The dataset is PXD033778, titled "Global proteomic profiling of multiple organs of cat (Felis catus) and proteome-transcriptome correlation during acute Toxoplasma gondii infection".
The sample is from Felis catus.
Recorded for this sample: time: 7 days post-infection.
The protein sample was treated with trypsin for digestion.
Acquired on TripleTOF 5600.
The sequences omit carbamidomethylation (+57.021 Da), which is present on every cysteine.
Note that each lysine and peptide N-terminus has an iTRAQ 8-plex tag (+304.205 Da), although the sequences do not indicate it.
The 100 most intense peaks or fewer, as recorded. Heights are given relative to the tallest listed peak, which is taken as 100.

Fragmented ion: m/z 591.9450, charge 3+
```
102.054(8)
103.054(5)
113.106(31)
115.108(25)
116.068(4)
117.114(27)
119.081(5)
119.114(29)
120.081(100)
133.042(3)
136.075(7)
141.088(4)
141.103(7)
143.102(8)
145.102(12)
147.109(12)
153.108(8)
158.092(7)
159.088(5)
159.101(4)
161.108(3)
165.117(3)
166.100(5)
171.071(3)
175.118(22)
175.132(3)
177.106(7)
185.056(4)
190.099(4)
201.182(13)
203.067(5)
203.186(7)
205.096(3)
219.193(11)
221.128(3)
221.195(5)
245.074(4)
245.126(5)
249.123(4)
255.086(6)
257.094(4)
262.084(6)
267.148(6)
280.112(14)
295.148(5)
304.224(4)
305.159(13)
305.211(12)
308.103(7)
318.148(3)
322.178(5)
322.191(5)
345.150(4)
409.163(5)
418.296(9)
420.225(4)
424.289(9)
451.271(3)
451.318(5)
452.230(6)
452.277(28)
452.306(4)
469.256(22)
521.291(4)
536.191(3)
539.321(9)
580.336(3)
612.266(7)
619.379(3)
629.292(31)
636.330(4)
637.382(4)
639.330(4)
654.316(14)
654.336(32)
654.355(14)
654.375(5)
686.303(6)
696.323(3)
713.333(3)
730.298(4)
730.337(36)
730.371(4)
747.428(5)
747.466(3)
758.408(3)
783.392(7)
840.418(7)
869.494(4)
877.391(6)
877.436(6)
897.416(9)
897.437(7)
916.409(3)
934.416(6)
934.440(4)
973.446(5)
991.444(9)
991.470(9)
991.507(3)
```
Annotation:
- 730.34: y5
- 654.34: b3
- 113.11: tag reporter
- 629.29: y4
- 119.11: tag reporter
- 452.28: b1
- 117.11: tag reporter
- 115.11: tag reporter
- 469.26: y3
- 175.12: y1
- 305.16: y2-NH3
- 305.21: cleaved tag
- 991.44: y8
- 897.42: b6
- 424.29: a1
- 539.32: b2
- 102.05: imm(E)
- 158.09: y1-NH3
- 612.27: y4-NH3
- 783.39: b4
- 840.42: b5
- 452.23: y3-NH3
- 262.08: int. TC
- 934.42: y7
- 877.39: y6
- 322.19: y2
- 203.07: int. SD
- 973.45: y8-H2O
- 185.06: int. SD-H2O
- 636.33: b3-H2O
- 249.12: int. FT
- 205.10: int. GF
- 916.41: y7-H2O
- 133.04: imm(C(cam))
- 221.13: int. FT-CO
Match: FSDEGGFTCFFR (firm)
Modifications: only the fixed ones
Chemical formula: C74[13C]7H112N19[15N]O23S
Theoretical neutral mass: 1772.8135 Da
Mass error: -0.2 ppm
Matched intensity: 49%
Bonds covered: 11 of 11
Protein match: Myelin-oligodendrocyte glycoprotein (MOG, A0ABI7XNG2)
Residues: 117-128